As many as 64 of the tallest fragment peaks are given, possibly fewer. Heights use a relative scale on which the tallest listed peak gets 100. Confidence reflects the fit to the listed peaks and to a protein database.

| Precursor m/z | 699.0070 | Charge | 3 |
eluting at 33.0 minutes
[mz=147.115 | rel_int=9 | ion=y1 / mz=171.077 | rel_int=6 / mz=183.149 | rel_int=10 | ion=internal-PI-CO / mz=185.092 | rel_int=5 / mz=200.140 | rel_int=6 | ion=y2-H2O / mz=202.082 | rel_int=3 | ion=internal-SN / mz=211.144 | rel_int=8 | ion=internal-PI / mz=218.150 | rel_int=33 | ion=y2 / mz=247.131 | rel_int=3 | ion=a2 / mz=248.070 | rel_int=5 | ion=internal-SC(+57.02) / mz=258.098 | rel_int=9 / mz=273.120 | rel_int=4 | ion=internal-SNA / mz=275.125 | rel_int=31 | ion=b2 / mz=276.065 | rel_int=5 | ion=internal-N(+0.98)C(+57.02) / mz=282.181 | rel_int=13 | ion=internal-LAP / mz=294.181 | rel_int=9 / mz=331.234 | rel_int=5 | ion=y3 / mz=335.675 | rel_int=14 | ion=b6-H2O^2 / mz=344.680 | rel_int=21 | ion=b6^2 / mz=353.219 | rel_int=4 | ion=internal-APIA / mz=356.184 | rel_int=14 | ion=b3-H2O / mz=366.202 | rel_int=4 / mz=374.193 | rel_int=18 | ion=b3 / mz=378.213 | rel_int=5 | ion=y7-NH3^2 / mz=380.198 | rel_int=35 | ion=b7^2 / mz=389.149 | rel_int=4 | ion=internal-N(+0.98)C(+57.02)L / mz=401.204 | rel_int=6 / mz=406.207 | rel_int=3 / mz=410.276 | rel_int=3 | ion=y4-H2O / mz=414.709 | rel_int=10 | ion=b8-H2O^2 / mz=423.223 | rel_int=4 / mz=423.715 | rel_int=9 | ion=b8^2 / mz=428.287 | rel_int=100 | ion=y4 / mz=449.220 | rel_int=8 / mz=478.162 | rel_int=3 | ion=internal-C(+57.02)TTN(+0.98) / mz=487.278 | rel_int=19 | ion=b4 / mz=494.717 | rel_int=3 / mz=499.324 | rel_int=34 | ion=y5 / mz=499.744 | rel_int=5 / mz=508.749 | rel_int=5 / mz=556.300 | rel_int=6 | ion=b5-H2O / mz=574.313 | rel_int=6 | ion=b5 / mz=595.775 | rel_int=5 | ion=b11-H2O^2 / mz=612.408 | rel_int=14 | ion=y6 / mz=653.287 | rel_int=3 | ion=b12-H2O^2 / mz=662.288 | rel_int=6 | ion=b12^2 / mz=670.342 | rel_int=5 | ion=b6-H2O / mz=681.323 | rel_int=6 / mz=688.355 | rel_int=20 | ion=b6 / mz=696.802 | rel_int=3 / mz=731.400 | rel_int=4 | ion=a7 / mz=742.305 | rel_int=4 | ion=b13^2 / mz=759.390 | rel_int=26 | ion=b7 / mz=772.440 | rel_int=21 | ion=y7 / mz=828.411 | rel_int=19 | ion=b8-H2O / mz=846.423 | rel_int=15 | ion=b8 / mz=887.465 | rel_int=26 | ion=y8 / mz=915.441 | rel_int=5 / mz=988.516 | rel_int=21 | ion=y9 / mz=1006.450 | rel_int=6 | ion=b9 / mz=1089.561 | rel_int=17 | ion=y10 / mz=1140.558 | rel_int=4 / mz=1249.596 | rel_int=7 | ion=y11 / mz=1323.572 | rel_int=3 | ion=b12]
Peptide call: HHVISNASC(+57.02)TTN(+0.98)C(+57.02)LAPIAK (0.99)
PTMs: carbamidomethylation on C9, deamidation on N12 and carbamidomethylation on C13
Molecular formula: C87H143N27O29S2
Calculated monoisotopic mass: 2093.9986 Da
Intensity explained: 89%
Backbone bonds with an ion: 17 of 18
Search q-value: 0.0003
Organism: Myxococcus xanthus
Measured neutral mass: 2093.999 Da
Order not shown by the fragments: none

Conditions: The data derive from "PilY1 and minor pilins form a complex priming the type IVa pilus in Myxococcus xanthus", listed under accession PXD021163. Species of origin: Myxococcus xanthus DK 1622. The sample: strain: DK1622 derivative. The digest was prepared with trypsin. Instrument used: Q Exactive.